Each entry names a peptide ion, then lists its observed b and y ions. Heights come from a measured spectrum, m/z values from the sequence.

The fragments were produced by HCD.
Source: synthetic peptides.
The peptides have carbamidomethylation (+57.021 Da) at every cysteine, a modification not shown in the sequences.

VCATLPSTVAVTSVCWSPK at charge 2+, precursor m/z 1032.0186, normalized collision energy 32
1) (147.113, 154) <y1>
2) (244.166, 130) <y2>
3) (260.106, 246) <b2>
4) (331.143, 264) <b3>
5) (432.191, 191) <b4>
6) (517.277, 135) <y4>
7) (545.275, 259) <b5>
8) (617.318, 710) <y11++>
9) (642.328, 4) <b6>
10) (677.308, 219) <y5>
11) (711.358, 14) <y13++>
12) (759.885, 42) <y14++>
13) (776.376, 91) <y6>
14) (816.427, 42) <y15++>
15) (830.408, 34) <b8>
16) (866.951, 5) <y16++>
17) (964.456, 34) <y8>
18) (1000.513, 63) <b10>
19) (1063.524, 53) <y9>
20) (1134.561, 155) <y10>
21) (1233.630, 68) <y11>
22) (1334.677, 51) <y12>
23) (1386.730, 19) <b14>
24) (1421.709, 58) <y13>
25) (1518.762, 999) <y14>
26) (1631.846, 15) <y15>

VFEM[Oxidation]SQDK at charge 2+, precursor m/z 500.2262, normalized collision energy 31
1) (147.113, 241) <y1>
2) (239.119, 3) <y4++>
3) (247.144, 453) <b2>
4) (262.140, 123) <y2>
5) (312.637, 9) <y5++>
6) (376.187, 60) <b3>
7) (377.158, 77) <y6++>
8) (390.198, 42) <y3>
9) (450.692, 300) <y7++>
10) (477.230, 283) <y4>
11) (523.222, 10) <b4>
12) (610.254, 3) <b5>
13) (624.266, 424) <y5>
14) (753.308, 999) <y6>
15) (853.340, 8) <b7>
16) (900.377, 509) <y7>

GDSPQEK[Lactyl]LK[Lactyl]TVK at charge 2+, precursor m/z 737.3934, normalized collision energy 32
1) (147.113, 493) <y1>
2) (173.056, 19) <b2>
3) (246.181, 76) <y2>
4) (260.088, 53) <b3>
5) (347.229, 475) <y3>
6) (547.345, 444) <y4>
7) (559.327, 34) <y8++>
8) (607.853, 999) <y9++>
9) (614.242, 31) <b6>
10) (614.806, 579) <b10++>
11) (651.369, 222) <y10++>
12) (660.429, 262) <y5>
13) (814.358, 11) <b7>
14) (860.545, 223) <y6>
15) (989.588, 501) <y7>
16) (1117.646, 89) <y8>
17) (1127.558, 15) <b9>
18) (1214.699, 226) <y9>

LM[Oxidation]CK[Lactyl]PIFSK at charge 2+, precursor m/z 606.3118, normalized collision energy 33
1) (147.113, 155) <y1>
2) (234.145, 332) <y2>
3) (261.127, 218) <b2>
4) (381.213, 408) <y3>
5) (396.237, 11) <y6++>
6) (494.297, 50) <y4>
7) (549.770, 11) <y8++>
8) (591.350, 999) <y5>
9) (791.466, 254) <y6>
10) (831.410, 13) <b6>

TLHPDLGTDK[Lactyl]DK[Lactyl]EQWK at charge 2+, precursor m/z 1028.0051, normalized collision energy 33
1) (147.113, 109) <y1>
2) (333.192, 217) <y2>
3) (352.198, 999) <b3>
4) (461.251, 95) <y3>
5) (564.278, 53) <b5>
6) (590.293, 108) <y4>
7) (677.362, 67) <b6>
8) (790.409, 188) <y5>
9) (852.410, 124) <y13++>
10) (905.436, 57) <y6>
11) (920.939, 109) <y14++>
12) (950.458, 58) <b9>
13) (1105.552, 125) <y7>
14) (1378.649, 110) <y10>
15) (1465.717, 54) <b12>
16) (1491.733, 82) <y11>
17) (1703.812, 336) <y13>